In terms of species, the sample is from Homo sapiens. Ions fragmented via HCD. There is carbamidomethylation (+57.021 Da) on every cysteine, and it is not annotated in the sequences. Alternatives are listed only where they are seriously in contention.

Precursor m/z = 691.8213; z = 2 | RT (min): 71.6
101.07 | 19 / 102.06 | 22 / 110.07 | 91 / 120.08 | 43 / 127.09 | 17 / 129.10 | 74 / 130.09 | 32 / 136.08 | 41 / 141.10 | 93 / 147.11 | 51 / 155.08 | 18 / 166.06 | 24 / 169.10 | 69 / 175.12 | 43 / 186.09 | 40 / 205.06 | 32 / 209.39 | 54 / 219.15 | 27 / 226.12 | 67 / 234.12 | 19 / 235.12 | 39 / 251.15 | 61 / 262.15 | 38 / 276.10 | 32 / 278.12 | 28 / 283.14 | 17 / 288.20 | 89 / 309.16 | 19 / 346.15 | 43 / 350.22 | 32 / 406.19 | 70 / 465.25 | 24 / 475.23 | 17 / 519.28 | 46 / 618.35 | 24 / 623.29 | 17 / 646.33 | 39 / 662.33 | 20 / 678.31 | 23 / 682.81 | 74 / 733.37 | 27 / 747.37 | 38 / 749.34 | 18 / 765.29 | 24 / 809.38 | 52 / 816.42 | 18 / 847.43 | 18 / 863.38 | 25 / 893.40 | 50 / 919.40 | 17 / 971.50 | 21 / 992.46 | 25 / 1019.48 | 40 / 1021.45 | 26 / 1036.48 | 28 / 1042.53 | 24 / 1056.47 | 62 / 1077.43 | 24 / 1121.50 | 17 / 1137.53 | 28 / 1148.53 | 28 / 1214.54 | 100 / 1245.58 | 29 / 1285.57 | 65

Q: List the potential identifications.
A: PAGTYCDVISGDK
P(correct): 99%

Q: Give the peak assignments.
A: 129.10 y1-H2O; 130.09 y1-NH3; 136.08 imm(Y); 141.10 a2; 147.11 y1; 169.10 b2; 226.12 b3; 309.16 b4-H2O; 406.19 y4; 519.28 y5; 618.35 y6; 682.81 p-H2O 2+; 733.37 y7; 765.29 b7; 893.40 y8; 1056.47 y9; 1121.50 b11; 1214.54 y11; 1285.57 y12

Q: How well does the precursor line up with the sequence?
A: The calculated m/z comes out at 691.8165, for an error of +7.0 ppm.

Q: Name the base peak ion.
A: The peak at m/z 1214.54 is y11: the last 11 residues (GTYCDVISGDK), charge 1+.

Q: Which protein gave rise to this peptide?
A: Pancreatic alpha-amylase (AMY2A, P04746), residues 460 to 472; number of other genes with the same peptide: 4.

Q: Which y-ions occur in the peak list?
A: y1, y4, y5, y6, y7, y8, y9, y11 and y12.